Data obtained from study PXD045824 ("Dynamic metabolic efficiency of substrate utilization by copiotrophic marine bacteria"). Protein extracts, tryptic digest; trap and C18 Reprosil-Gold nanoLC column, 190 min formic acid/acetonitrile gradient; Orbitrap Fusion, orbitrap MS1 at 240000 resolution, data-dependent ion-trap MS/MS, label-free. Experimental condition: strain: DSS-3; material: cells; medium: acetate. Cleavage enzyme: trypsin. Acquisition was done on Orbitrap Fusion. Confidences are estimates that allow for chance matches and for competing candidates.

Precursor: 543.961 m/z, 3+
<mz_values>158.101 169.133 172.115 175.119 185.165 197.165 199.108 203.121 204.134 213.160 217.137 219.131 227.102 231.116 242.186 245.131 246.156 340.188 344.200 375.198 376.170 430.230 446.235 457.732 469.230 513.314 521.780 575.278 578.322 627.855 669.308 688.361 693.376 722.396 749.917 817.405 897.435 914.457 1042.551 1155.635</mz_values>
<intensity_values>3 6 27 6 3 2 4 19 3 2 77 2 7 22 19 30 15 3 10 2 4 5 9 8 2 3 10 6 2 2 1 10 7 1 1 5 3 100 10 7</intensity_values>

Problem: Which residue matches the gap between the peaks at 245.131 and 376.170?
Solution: They sit 131.039 apart, and that matches methionine (M) (residue mass 131.040).

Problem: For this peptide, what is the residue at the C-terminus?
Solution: Residue: arginine (R).

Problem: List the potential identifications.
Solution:
  MLMVLKPELEAEAR (0.99)

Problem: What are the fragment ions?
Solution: 175.119 -> y1 | 246.156 -> y2 | 375.198 -> y3 | 446.235 -> y4 | 575.278 -> y5 | 688.361 -> y6 | 817.405 -> y7 | 914.457 -> y8 | 457.732 -> y8^2 | 1042.551 -> y9 | 521.780 -> y9^2 | 1155.635 -> y10 | 578.322 -> y10^2 | 627.855 -> y11^2 | 693.376 -> y12^2 | 749.917 -> y13^2 | 245.131 -> b2 | 376.170 -> b3 | 897.435 -> y8-NH3 | 217.137 -> a2 | 185.165 -> int VL-CO | 199.108 -> int PE-CO | 203.121 -> int MV-CO | 213.160 -> int VL | 227.102 -> int PE | 231.116 -> int MV | 242.186 -> int LK | 340.188 -> int PEL | 344.200 -> int LMV | 469.230 -> int PELE | 669.308 -> int PELEAE

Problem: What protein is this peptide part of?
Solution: Phosphoribosylformylglycinamidine synthase subunit PurL (purL, Q5LS98, Ruegeria pomeroyi), residues 315 to 328.

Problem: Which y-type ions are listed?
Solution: y1, y2, y3, y4, y5, y6, y7, y8, y9, y10, y11, y12 and y13.